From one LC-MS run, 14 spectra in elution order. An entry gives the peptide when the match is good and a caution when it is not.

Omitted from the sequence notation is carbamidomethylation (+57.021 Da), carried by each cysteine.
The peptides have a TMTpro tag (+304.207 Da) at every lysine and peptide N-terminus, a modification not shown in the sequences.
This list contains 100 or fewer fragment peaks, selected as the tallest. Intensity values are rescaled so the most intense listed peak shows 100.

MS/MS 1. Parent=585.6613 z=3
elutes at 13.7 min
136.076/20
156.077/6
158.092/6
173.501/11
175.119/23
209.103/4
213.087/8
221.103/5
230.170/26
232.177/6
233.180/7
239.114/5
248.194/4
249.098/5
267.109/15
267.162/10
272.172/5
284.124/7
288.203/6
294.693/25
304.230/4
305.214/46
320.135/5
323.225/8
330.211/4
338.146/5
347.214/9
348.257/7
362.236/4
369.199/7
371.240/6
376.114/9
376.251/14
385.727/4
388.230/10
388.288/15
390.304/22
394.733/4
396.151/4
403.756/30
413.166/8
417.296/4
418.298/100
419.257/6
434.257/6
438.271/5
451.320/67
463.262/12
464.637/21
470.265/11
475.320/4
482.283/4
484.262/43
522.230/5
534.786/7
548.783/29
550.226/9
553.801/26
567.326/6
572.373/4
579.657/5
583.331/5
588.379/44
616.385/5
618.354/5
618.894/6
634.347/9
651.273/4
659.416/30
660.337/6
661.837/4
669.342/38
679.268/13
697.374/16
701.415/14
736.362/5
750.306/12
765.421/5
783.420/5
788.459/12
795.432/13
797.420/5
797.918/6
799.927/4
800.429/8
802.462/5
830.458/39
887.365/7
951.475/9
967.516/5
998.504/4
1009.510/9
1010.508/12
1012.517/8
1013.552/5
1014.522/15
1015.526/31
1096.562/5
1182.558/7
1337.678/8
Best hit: IPGEEHEAHK (prob. 99%)
Modifications: only the fixed ones; Neutral mass: 1753.962 Da
Peak assignments: {"internal-AH": 209.103, "internal-EH-CO": 239.114, "internal-EH-H2O": 249.098, "internal-EH": 267.109, "internal-PGE": 284.124, "y2++": 294.693, "tag ion": 305.214, "internal-HEA-H2O": 320.135, "y3++": 330.211, "internal-HEA": 338.146, "y4-H2O++": 385.727, "a1": 390.304, "y4++": 394.733, "internal-EEH": 396.151, "internal-PGEE": 413.166, "b1": 418.298, "y1": 451.320, "y5++": 463.262, "b6++": 484.262, "b7++": 548.783, "internal-PGEEH": 550.226, "b3": 572.373, "precursor-H2O+++": 579.657, "y2": 588.379, "y3": 659.416, "y9-H2O++": 660.337, "y9++": 669.342, "internal-PGEEHE": 679.268, "b4": 701.415, "y4": 788.459, "a5": 802.462, "b5": 830.458, "b6": 967.516, "b7": 1096.562, "y9": 1337.678}

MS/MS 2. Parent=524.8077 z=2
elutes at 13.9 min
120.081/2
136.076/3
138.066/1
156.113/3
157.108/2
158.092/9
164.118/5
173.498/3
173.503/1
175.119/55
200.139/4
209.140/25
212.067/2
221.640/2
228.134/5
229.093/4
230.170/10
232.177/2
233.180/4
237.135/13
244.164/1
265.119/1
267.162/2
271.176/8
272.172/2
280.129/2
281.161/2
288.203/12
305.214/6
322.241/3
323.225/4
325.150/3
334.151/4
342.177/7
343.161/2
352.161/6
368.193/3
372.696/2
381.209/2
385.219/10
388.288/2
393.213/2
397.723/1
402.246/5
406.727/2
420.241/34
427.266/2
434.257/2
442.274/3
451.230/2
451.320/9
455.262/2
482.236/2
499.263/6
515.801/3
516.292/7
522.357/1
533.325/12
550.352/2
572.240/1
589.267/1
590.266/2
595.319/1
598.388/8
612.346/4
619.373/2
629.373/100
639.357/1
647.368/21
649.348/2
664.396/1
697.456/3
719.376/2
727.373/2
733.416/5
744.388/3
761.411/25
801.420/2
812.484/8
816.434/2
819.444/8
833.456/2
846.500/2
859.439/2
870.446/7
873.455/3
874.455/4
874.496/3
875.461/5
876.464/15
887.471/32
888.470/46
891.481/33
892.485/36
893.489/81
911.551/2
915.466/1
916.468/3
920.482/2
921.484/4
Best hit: DLNGGLR (prob. 60%); alternatively another sequence or form (prob. 40%)
Neutral mass: 1047.601 Da
Peak assignments: {"y1-H2O": 157.108, "y1-NH3": 158.092, "y1": 175.119, "internal-GGL": 228.134, "internal-NGG": 229.093, "y2-NH3": 271.176, "y2": 288.203, "tag ion": 305.214, "internal-LNGG": 342.177, "y4-NH3": 385.219, "y4": 402.246, "b1": 420.241, "y5-NH3": 499.263, "precursor-H2O++": 515.801, "y5": 516.292, "b2": 533.325, "y6-NH3": 612.346, "a3": 619.373, "y6": 629.373, "b3": 647.368, "a5": 733.416, "b5-NH3": 744.388, "b5": 761.411, "a6": 846.500, "b6": 874.496}

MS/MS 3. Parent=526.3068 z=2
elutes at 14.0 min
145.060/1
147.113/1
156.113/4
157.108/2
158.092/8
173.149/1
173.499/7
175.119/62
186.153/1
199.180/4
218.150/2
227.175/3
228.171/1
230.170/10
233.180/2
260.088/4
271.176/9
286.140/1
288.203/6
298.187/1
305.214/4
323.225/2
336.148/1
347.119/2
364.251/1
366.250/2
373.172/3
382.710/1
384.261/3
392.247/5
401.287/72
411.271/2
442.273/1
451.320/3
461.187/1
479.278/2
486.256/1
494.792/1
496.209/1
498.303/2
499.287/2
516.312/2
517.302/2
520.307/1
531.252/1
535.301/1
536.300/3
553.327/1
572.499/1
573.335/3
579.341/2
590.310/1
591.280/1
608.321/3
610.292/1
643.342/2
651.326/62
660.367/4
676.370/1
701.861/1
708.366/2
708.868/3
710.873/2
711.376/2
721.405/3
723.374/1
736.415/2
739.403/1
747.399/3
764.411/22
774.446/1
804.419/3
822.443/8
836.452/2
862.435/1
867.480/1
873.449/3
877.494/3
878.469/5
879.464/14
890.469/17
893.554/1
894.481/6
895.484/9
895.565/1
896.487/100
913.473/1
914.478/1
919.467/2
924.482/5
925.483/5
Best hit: SSGDLLR (prob. 99%)
Modifications: only the fixed ones; Neutral mass: 1050.599 Da
Peak assignments: {"internal-SG": 145.060, "y1-H2O": 157.108, "y1-NH3": 158.092, "y1": 175.119, "internal-LL-CO": 199.180, "internal-LL": 227.175, "internal-SGD": 260.088, "y2-NH3": 271.176, "internal-GDL": 286.140, "y2": 288.203, "tag ion": 305.214, "a1": 364.251, "internal-SGDL": 373.172, "y3-NH3": 384.261, "b1": 392.247, "y3": 401.287, "b2": 479.278, "y4-H2O": 498.303, "y4-NH3": 499.287, "y4": 516.312, "precursor-H2O++": 517.302, "b3": 536.300, "y5": 573.335, "y6-NH3": 643.342, "b4": 651.326, "y6": 660.367, "a5": 736.415, "b5": 764.411, "b6": 877.494}

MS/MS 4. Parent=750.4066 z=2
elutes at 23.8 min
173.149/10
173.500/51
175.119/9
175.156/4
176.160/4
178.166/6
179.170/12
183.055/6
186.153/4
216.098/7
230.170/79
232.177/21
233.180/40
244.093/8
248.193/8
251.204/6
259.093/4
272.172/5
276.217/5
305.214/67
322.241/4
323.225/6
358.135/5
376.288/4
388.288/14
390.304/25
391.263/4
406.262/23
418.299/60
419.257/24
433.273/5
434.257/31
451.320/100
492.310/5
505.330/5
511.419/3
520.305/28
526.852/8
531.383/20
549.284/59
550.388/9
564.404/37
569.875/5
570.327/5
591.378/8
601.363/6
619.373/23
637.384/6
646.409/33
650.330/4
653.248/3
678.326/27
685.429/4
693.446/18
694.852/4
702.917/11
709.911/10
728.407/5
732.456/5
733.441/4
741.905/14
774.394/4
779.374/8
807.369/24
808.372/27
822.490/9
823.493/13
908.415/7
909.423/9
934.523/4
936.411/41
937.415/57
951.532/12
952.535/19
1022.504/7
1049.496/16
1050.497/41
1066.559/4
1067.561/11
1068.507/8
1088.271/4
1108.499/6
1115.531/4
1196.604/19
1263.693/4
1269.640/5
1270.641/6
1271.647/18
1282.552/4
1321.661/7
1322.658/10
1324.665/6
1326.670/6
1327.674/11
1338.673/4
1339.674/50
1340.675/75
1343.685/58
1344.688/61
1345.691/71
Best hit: EDEEELK (prob. 99%)
Modifications: only the fixed ones; Neutral mass: 1498.799 Da
Peak assignments: {"tag ion": 305.214, "a1": 406.262, "b1": 434.257, "y1": 451.320, "b2": 549.284, "y2": 564.404, "a3": 650.330, "b3": 678.326, "y3": 693.446, "a4": 779.374, "b4": 807.369, "y4": 822.490, "a5": 908.415, "b5": 936.411, "y5": 951.532, "b6": 1049.496, "y6": 1066.559}

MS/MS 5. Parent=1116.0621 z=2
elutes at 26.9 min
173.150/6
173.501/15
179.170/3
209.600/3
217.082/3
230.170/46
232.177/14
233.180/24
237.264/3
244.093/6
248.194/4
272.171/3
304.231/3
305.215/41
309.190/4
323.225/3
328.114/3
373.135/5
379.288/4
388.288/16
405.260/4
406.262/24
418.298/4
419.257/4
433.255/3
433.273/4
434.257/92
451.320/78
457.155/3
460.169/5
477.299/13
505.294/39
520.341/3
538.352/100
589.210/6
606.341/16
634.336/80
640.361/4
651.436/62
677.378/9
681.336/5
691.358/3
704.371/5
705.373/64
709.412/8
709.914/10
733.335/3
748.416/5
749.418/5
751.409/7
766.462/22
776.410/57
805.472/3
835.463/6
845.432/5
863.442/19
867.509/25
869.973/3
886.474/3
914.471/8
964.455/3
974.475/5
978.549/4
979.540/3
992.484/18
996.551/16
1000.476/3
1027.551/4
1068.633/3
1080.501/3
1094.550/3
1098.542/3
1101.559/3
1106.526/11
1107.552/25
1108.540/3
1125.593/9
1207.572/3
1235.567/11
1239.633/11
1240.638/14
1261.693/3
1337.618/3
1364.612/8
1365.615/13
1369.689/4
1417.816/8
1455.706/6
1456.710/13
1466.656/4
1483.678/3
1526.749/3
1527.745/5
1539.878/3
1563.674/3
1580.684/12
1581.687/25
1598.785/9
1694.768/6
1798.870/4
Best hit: EAEAASENEETDISK (prob. 99%)
Modifications: only the fixed ones; Neutral mass: 2230.110 Da
Peak assignments: {"internal-SE": 217.082, "internal-EN": 244.093, "tag ion": 305.215, "internal-ENE": 373.135, "a1": 406.262, "b1": 434.257, "y1": 451.320, "internal-SENE": 460.169, "a2": 477.299, "b2": 505.294, "y2-H2O": 520.341, "y2": 538.352, "a3": 606.341, "b3": 634.336, "y3": 651.436, "a4": 677.378, "b4": 705.373, "a5": 748.416, "y4": 766.462, "b5": 776.410, "b6-H2O": 845.432, "b6": 863.442, "y5": 867.509, "b7-H2O": 974.475, "y6-H2O": 978.549, "b7": 992.484, "y6": 996.551, "b8": 1106.526, "precursor-NH3++": 1107.552, "y7": 1125.593, "a9": 1207.572, "b9": 1235.567, "y8": 1239.633, "y8 iso1": 1240.638, "b10": 1364.612, "b10 iso1": 1365.615, "y10": 1455.706, "y11": 1526.749, "y11 iso1": 1527.745, "b12-NH3": 1563.674, "b12": 1580.684}

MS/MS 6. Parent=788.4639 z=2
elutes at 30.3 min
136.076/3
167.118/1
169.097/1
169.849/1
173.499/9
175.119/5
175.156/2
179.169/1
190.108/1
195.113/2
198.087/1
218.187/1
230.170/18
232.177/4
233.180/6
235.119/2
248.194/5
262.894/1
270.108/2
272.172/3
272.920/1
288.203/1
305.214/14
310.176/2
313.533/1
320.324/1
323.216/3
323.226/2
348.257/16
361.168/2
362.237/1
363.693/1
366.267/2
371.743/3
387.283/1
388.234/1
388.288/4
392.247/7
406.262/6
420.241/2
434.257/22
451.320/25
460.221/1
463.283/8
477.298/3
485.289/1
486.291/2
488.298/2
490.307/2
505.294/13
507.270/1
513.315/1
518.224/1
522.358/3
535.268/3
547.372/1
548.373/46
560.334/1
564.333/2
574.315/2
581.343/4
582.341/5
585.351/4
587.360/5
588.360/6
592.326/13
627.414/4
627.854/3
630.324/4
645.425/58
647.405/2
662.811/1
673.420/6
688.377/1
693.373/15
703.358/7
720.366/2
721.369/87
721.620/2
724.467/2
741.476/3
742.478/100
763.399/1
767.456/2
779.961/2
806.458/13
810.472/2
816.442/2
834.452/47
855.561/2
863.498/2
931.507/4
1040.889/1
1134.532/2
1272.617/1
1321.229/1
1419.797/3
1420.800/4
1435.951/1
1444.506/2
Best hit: EASEIPPPK (prob. 98%)
Modifications: only the fixed ones; Neutral mass: 1574.913 Da
Peak assignments: {"internal-PP-CO": 167.118, "internal-PP": 195.113, "tag ion": 305.214, "y4++": 371.743, "a1": 406.262, "b1": 434.257, "y1": 451.320, "a2": 477.298, "b2": 505.294, "y2": 548.373, "a3": 564.333, "b3-H2O": 574.315, "b3": 592.326, "y3-H2O": 627.414, "y3": 645.425, "a4": 693.373, "b4-H2O": 703.358, "b4": 721.369, "y4-H2O": 724.467, "y4": 742.478, "a5": 806.458, "b5-H2O": 816.442, "b5": 834.452, "y5": 855.561, "b6": 931.507}

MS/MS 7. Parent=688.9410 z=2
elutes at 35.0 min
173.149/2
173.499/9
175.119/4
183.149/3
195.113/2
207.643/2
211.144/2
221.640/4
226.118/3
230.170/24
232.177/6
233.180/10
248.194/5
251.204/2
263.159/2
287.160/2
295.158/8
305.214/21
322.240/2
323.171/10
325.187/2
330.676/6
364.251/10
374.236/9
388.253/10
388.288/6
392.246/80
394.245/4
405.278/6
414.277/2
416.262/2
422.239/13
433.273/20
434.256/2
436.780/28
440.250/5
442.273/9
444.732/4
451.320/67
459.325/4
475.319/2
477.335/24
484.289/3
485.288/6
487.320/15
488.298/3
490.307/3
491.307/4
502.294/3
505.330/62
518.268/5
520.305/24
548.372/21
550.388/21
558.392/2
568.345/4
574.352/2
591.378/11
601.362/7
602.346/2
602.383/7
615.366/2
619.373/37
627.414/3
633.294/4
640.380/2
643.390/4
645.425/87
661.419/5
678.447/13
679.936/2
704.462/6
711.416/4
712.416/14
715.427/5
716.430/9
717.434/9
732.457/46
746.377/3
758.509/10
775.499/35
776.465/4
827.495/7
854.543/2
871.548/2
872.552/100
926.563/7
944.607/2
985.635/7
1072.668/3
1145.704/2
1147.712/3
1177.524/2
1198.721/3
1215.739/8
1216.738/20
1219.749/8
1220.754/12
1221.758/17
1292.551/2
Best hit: QSVLPPK (prob. 85%); alternatively another sequence or form (prob. 15%)
Modifications: only the fixed ones; Neutral mass: 1375.867 Da
Peak assignments: {"tag ion": 305.214, "a1": 405.278, "b1": 433.273, "y1": 451.320, "b2-H2O": 502.294, "b2": 520.305, "y2": 548.372, "a3": 591.378, "b3-H2O": 601.362, "b3-NH3": 602.346, "b3": 619.373, "y3-H2O": 627.414, "y3": 645.425, "precursor-H2O++": 679.936, "a4": 704.462, "b4-NH3": 715.427, "b4": 732.457, "y4": 758.509, "b6": 926.563, "y6": 944.607}

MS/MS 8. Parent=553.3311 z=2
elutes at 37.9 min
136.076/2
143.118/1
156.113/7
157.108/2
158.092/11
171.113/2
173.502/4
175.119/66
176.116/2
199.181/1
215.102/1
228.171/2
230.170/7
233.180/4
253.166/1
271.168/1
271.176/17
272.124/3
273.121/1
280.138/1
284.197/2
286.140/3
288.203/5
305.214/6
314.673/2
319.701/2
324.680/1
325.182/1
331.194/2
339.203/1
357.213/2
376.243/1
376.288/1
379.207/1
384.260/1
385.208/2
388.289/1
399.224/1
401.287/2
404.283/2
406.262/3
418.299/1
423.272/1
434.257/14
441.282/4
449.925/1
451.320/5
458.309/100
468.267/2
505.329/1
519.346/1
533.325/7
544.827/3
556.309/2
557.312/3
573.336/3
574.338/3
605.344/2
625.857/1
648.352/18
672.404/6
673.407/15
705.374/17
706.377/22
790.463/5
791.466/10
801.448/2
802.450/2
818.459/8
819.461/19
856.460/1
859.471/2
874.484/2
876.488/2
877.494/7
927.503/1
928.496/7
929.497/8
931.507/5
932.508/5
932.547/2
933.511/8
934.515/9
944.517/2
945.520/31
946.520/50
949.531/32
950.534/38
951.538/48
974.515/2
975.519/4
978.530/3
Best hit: EVDGLLR (prob. 90%)
Modifications: only the fixed ones; Neutral mass: 1104.648 Da
Peak assignments: {"y1-H2O": 157.108, "y1-NH3": 158.092, "y1": 175.119, "y2-NH3": 271.176, "internal-VDG": 272.124, "internal-GLL": 284.197, "internal-DGL": 286.140, "y2": 288.203, "tag ion": 305.214, "y3-NH3": 384.260, "internal-VDGL": 385.208, "internal-DGLL": 399.224, "y3": 401.287, "a1": 406.262, "b1": 434.257, "y4-NH3": 441.282, "y4": 458.309, "a2": 505.329, "b2": 533.325, "y5-NH3": 556.309, "y5": 573.336, "b3": 648.352, "y6": 672.404, "b4": 705.374, "a5": 790.463, "b5": 818.459}

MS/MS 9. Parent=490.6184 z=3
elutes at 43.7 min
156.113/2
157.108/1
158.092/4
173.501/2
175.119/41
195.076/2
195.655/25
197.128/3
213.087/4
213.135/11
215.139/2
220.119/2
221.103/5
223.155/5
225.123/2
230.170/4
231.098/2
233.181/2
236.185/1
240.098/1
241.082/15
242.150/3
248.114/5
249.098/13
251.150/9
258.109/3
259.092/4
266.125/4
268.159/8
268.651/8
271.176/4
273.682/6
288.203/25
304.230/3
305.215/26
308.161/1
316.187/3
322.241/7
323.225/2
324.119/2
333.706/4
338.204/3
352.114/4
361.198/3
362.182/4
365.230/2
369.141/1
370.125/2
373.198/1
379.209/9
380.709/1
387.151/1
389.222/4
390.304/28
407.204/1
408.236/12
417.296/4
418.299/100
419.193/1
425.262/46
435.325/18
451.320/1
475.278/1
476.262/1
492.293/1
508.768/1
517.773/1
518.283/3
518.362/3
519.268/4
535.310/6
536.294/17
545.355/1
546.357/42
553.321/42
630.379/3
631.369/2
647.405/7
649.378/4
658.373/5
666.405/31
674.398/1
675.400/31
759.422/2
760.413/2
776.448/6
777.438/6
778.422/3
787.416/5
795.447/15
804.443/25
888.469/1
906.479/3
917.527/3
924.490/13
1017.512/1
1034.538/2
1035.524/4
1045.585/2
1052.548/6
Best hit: LQEEQSK (prob. 70%); alternatively another sequence or form (prob. 30%)
Neutral mass: 1468.833 Da
Peak assignments: {"internal-EE-CO": 231.098, "internal-QE-H2O": 240.098, "internal-EE-H2O": 241.082, "internal-QE": 258.109, "internal-EE": 259.092, "tag ion": 305.215, "y3++": 333.706, "internal-QEE-H2O": 369.141, "internal-QEE": 387.151, "y4-H2O++": 389.222, "a1": 390.304, "b1": 418.299, "y1": 451.320, "y6-H2O++": 517.773, "a2": 518.362, "b2": 546.357, "a3": 647.405, "y3-NH3": 649.378, "b3-NH3": 658.373, "y3": 666.405, "b3": 675.400, "a4": 776.448, "y4-H2O": 777.438, "y4-NH3": 778.422, "b4-NH3": 787.416, "y4": 795.447, "b4": 804.443, "y5-H2O": 906.479, "y5": 924.490, "y6-H2O": 1034.538, "y6-NH3": 1035.524, "y6": 1052.548}

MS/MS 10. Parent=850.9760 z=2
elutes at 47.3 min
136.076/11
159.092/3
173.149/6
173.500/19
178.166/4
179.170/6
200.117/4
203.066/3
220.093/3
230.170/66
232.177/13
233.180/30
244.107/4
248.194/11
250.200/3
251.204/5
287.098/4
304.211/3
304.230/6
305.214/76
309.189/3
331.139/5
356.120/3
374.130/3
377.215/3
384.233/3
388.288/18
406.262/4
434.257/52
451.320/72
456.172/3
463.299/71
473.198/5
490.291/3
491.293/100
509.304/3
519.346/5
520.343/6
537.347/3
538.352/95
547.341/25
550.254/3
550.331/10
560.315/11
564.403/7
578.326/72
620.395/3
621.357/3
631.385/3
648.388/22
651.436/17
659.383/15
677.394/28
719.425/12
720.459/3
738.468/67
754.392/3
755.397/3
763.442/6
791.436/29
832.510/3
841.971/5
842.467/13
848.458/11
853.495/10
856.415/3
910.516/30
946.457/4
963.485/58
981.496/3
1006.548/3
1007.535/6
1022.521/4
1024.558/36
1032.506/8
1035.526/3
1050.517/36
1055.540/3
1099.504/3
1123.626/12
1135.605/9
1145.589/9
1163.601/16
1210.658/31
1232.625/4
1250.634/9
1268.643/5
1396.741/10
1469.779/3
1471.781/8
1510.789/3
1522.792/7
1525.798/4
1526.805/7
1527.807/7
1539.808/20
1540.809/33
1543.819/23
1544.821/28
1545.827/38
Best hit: GCIGVGDSSLK (prob. 75%); alternatively another sequence or form (prob. 25%)
Neutral mass: 1699.937 Da
Peak assignments: {"tag ion": 305.214, "y1": 451.320, "y2": 564.403, "y3": 651.436, "y4-H2O": 720.459, "y4": 738.468, "a5": 763.442, "b5": 791.436, "precursor-H2O++": 841.971, "precursor-NH3++": 842.467, "b6": 848.458, "y5": 853.495, "y6": 910.516, "b7": 963.485, "a8": 1022.521, "b8-H2O": 1032.506, "b8": 1050.517, "b10-H2O": 1232.625, "b10": 1250.634}

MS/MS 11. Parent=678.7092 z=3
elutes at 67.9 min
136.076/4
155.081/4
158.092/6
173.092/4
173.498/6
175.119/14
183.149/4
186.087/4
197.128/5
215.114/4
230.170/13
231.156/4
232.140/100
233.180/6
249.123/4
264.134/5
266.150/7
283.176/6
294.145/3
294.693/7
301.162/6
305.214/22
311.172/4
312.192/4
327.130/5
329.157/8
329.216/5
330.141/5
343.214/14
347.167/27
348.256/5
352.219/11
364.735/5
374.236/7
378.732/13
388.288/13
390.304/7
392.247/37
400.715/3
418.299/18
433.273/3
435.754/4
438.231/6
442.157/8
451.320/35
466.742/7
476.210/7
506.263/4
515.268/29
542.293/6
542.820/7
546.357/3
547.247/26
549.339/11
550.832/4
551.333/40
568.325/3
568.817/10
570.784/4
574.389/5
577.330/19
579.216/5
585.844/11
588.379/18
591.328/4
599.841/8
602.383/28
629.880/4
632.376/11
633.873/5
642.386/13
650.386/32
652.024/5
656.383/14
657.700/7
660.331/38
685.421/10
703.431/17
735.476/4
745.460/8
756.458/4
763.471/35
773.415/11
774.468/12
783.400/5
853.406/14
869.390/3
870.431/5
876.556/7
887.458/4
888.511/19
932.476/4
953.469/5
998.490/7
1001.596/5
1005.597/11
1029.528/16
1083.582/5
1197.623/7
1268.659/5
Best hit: IMTLIEPGGDDHK (prob. 98%)
Modifications: only the fixed ones; Neutral mass: 2033.106 Da
Peak assignments: {"y2++": 294.693, "tag ion": 305.214, "internal-PGGD": 327.130, "a1": 390.304, "y4-H2O++": 400.715, "b1": 418.299, "y5++": 438.231, "internal-PGGDD": 442.157, "y1": 451.320, "y6++": 466.742, "y7-H2O++": 506.263, "y7++": 515.268, "b2": 549.339, "y8-H2O++": 570.784, "internal-PGGDDH": 579.216, "y2": 588.379, "b3-H2O": 632.376, "b3": 650.386, "a4": 735.476, "b4-H2O": 745.460, "b4": 763.471, "b12-H2O++": 783.400, "b5": 876.556, "y6": 932.476, "b6": 1005.597, "y7": 1029.528}

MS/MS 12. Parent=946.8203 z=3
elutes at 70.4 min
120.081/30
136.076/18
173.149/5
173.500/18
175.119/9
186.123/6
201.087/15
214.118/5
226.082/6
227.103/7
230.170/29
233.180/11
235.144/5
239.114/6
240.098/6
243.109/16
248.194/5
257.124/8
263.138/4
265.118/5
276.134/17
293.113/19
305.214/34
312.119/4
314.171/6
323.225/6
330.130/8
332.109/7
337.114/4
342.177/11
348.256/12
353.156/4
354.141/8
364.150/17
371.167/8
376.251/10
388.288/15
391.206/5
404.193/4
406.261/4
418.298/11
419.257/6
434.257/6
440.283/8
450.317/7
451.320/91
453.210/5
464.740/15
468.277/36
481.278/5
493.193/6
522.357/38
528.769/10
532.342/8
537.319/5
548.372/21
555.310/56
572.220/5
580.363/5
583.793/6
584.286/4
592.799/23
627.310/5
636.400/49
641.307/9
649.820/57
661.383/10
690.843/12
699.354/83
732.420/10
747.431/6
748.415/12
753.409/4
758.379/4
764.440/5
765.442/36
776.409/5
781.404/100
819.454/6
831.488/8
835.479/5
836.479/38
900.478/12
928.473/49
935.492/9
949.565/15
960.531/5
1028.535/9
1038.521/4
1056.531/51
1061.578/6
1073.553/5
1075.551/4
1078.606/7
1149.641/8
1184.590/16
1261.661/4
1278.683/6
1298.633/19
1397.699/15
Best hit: YSPEFQQNVYEAELAENAK (prob. 99%)
Modifications: only the fixed ones; Neutral mass: 2837.439 Da
Peak assignments: {"imm(F)": 120.081, "imm(Y)": 136.076, "internal-NV-CO": 186.123, "internal-EA": 201.087, "internal-NV": 214.118, "internal-PE": 227.103, "internal-VY-CO": 235.144, "internal-QN": 243.109, "internal-QQ": 257.124, "internal-VY": 263.138, "internal-YE-CO": 265.118, "internal-FQ": 276.134, "internal-YE": 293.113, "tag ion": 305.214, "internal-EAE-H2O": 312.119, "internal-AEL": 314.171, "internal-EAE": 330.130, "internal-QNV": 342.177, "internal-YEA": 364.150, "internal-QQN": 371.167, "internal-FQQ": 404.193, "a1": 440.283, "y1": 451.320, "b1": 468.277, "internal-YEAE": 493.193, "y2": 522.357, "b2": 555.310, "y3": 636.400, "y4-H2O": 747.431, "y4-NH3": 748.415, "a4": 753.409, "y4": 765.442, "b4": 781.404, "y5-NH3": 819.454, "y5": 836.479, "a5": 900.478, "b5": 928.473, "y6": 949.565, "a6": 1028.535, "b6-H2O": 1038.521, "b6": 1056.531, "y7-NH3": 1061.578, "y7": 1078.606, "y8": 1149.641, "b7": 1184.590, "y9-NH3": 1261.661, "y9": 1278.683, "b8": 1298.633, "b9": 1397.699}

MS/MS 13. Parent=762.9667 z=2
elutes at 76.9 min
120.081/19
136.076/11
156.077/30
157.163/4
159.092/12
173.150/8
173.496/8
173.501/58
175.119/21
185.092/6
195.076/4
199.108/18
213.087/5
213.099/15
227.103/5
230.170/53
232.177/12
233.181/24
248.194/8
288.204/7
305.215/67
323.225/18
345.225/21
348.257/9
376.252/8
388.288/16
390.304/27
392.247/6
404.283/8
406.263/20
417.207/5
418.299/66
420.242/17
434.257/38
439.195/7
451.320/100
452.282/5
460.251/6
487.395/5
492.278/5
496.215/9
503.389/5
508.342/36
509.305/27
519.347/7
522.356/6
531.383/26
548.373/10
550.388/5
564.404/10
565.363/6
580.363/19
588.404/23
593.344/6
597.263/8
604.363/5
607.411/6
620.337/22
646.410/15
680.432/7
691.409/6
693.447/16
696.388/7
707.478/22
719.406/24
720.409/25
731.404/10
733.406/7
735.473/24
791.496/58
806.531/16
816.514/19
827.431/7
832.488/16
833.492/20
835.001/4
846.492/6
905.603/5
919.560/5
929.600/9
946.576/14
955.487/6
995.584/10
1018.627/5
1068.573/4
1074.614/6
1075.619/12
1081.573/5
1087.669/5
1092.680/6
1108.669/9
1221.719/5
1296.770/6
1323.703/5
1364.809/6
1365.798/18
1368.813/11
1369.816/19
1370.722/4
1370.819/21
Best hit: EWVLLEK (prob. 85%); alternatively another sequence or form (prob. 15%)
Modifications: only the fixed ones; Neutral mass: 1523.919 Da
Peak assignments: {"imm(W)": 159.092, "tag ion": 305.215, "a1": 406.263, "b1": 434.257, "y1": 451.320, "y2": 580.363, "b2": 620.337, "a3": 691.409, "y3": 693.447, "b3": 719.406, "y4": 806.531, "b4": 832.488, "y5": 905.603, "b6": 1074.614}

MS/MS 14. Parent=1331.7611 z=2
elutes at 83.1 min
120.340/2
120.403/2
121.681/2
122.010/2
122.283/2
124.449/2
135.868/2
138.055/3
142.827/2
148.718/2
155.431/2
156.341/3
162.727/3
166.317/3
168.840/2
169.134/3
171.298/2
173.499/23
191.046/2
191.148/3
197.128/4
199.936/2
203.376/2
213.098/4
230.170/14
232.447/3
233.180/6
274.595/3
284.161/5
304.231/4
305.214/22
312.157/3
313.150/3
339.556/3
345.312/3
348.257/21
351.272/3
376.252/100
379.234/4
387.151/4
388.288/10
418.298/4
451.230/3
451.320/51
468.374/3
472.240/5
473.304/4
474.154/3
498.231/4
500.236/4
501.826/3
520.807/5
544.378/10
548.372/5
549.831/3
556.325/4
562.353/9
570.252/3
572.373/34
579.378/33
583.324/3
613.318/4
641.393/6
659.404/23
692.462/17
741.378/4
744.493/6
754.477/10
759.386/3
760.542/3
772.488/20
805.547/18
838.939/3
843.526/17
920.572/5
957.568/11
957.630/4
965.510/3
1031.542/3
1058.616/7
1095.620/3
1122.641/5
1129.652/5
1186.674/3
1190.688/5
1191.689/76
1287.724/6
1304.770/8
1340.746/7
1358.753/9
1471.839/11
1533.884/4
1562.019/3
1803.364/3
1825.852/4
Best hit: APVSLANTAGTAIPSSDLLQK (prob. 99%)
Modifications: only the fixed ones; Neutral mass: 2661.508 Da
Peak assignments: {"internal-PV-CO": 169.134, "internal-PV": 197.128, "internal-PVS": 284.161, "tag ion": 305.214, "a1": 348.257, "b1": 376.252, "internal-PSSD": 387.151, "y1": 451.320, "b2": 473.304, "internal-PSSDL": 500.236, "a3": 544.378, "y2-NH3": 562.353, "b3": 572.373, "y2": 579.378, "internal-PSSDLL": 613.318, "b4-H2O": 641.393, "b4": 659.404, "y3": 692.462, "a5": 744.493, "b5-H2O": 754.477, "b5": 772.488, "y4": 805.547, "b6": 843.526, "y5": 920.572, "b7": 957.568, "b8": 1058.616, "y19++": 1095.620, "b9": 1129.652, "b10": 1186.674, "y8": 1191.689, "b11": 1287.724, "y9": 1304.770, "b12-H2O": 1340.746, "b12": 1358.753, "b13": 1471.839, "y12": 1533.884}

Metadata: The specimen is from Rattus norvegicus. Sample details: material: whole brain. Enzyme: trypsin. Tandem mass spectra were obtained on Orbitrap Fusion by means of HCD fragmentation.